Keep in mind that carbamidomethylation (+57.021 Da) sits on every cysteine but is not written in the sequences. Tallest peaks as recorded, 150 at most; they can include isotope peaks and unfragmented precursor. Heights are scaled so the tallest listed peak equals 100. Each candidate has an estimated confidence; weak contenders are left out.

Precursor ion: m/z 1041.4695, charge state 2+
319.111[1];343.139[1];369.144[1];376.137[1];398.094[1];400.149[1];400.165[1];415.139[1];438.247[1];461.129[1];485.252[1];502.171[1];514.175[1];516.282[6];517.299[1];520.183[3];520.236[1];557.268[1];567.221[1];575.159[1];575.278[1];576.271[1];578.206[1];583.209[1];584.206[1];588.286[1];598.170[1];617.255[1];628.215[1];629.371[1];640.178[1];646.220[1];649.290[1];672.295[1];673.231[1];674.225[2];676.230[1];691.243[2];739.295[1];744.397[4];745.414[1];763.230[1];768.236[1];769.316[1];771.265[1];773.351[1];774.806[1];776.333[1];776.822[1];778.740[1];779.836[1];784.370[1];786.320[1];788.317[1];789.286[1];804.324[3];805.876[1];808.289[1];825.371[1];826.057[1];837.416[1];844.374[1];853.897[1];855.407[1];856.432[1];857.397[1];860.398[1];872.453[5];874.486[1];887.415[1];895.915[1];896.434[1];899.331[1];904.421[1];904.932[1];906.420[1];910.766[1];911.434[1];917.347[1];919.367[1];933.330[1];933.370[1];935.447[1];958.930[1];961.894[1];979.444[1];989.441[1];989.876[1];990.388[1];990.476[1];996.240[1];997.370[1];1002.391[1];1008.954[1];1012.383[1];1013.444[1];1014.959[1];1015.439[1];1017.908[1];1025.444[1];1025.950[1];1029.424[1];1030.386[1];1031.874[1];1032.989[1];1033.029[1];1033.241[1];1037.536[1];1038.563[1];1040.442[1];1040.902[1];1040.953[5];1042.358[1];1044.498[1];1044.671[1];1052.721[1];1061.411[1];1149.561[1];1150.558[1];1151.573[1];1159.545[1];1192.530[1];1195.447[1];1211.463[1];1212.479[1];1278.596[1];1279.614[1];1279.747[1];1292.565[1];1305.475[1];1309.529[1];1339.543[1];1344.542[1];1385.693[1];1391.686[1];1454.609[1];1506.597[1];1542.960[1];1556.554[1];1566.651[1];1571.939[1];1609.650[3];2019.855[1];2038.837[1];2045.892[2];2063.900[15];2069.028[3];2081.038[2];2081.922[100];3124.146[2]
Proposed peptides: {"CNTGSGNIENYQDINQVR": "90%"}
Mods: only the fixed ones; Precursor error: +0.6 ppm; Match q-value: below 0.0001
Assignments: y4 (516.282), y5 (629.371), y6 (744.397), y7 (872.453), y9 (1149.561), y9(2+) (575.278), y10 (1278.596), y11 (1391.686), y15(2+) (853.897), y16(2+) (904.421), b5 (520.183), b7 (691.243), b8 (804.324), b9 (933.370), b14 (1566.651), y13-NH3(2+) (773.351), y16-NH3(2+) (895.915), b4-H2O (415.139), b5-H2O (502.171), b7-H2O (673.231), b7-NH3 (674.225), b8-H2O (786.320), b10-NH3 (1030.386), a8 (776.333), parent (2081.922), y9+i (1150.558)

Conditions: The digesting enzyme was trypsin. Analysis was carried out on timsTOF Pro.